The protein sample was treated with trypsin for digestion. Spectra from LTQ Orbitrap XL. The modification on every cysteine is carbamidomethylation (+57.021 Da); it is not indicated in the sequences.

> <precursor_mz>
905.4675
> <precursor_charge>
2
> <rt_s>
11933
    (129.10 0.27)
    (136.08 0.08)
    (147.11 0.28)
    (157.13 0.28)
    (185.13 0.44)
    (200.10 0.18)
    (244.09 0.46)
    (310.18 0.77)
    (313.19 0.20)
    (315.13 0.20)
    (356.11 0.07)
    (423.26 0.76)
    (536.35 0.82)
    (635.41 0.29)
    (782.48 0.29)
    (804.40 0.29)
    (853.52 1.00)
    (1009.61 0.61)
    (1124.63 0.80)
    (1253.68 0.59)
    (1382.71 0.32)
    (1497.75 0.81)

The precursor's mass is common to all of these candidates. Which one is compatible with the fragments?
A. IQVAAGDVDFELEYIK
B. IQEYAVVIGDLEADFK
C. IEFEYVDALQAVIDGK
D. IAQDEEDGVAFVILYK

D fits best. Matches among the b and y ions: 2 for A, 1 for B, 1 for C and 14 for D.

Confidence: firm, 99%
Matched peaks:
- 129.10: y_1-18
- 136.08: imm. Y
- 147.11: y_1
- 157.13: a_2
- 185.13: b_2
- 200.10: int AQ
- 244.09: int QD
- 310.18: y_2
- 313.19: b_3
- 315.13: int AQD
- 423.26: y_3
- 536.35: y_4
- 635.41: y_5
- 782.48: y_6
- 804.40: y_14-18^2
- 853.52: y_7
- 1009.61: y_9
- 1124.63: y_10
- 1253.68: y_11
- 1382.71: y_12
- 1497.75: y_13